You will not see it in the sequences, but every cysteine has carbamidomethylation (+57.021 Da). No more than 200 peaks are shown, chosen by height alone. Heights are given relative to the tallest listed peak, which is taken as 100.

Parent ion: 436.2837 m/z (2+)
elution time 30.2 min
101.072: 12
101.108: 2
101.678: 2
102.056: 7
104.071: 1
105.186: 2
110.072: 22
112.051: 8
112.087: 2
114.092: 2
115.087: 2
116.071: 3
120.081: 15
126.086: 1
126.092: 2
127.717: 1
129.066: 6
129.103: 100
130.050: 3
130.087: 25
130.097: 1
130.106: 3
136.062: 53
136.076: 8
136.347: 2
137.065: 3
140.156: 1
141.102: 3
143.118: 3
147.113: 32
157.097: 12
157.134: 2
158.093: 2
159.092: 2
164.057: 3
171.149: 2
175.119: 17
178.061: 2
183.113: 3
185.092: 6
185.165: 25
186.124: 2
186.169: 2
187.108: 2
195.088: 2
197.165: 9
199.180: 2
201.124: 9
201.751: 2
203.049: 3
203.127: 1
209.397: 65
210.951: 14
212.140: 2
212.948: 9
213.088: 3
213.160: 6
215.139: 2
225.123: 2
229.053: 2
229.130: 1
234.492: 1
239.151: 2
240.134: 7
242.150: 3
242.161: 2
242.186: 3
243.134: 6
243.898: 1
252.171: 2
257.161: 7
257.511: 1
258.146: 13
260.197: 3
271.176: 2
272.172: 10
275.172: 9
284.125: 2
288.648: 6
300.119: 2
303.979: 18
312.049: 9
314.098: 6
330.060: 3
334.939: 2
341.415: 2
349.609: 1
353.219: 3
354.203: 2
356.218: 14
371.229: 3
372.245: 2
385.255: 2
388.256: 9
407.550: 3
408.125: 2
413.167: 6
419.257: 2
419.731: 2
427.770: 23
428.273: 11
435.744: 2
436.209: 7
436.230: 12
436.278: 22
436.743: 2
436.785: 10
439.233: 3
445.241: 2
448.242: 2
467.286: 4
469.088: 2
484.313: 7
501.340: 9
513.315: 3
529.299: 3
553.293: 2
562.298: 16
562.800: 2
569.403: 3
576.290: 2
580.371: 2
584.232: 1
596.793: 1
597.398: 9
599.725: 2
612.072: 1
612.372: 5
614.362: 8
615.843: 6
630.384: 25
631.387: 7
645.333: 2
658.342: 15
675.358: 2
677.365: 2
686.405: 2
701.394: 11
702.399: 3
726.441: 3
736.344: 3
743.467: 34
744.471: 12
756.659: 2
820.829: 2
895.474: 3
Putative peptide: KLELLQK, 99%
PTMs: none; Formula: C40H74N10O11; Calculated mass: 870.5539 Da; Intensity explained: 38%; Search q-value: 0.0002; Taxon: Mus musculus; Precursor neutral mass: 870.553 Da; Order taken from the database: none
Matched peaks: imm. Q at 101.072 | a1 at 101.108 | imm. E at 102.056 | y1-H2O at 129.103 | y1-NH3 at 130.087 | y1 at 147.113 | b2 at 242.186 | y2-H2O at 257.161 | y2-NH3 at 258.146 | y2 at 275.172 | b3-H2O at 353.219 | b3-NH3 at 354.203 | int LEL at 356.218 | b3 at 371.229 | y3 at 388.256 | precursor-NH3 2+ at 427.770 | precursor-NH3 2+ iso1 at 428.273 | b4-NH3 at 467.286 | b4 at 484.313 | y4 at 501.340 | a5 at 569.403 | b5-NH3 at 580.371 | b5 at 597.398 | y5-H2O at 612.372 | y5 at 630.384 | y5 iso1 at 631.387 | y6-NH3 at 726.441 | y6 at 743.467 | y6 iso1 at 744.471
Apparently also in the isolation window: SPDLGHSTQIPR [z=3] - y1 at 175.119 | b2 at 185.092 | y2 at 272.172 | b3 at 300.119 | y3 at 385.255 | y4 at 513.315 | y5 at 614.362 | y6 at 701.394 | y8 at 895.474

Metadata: Sample from Mus musculus. Experimental condition: material: brain hemisphere dissociated cells; genotype: wild type (R6/2 littermate); treatment: UV cross-linked (254 nm); extract: oligo(dT) pull-down of RNA-bound peptides; method: Q Exactive HF, C18 nanoLC, DDA. The protease used was trypsin. Fragmentation mode: HCD.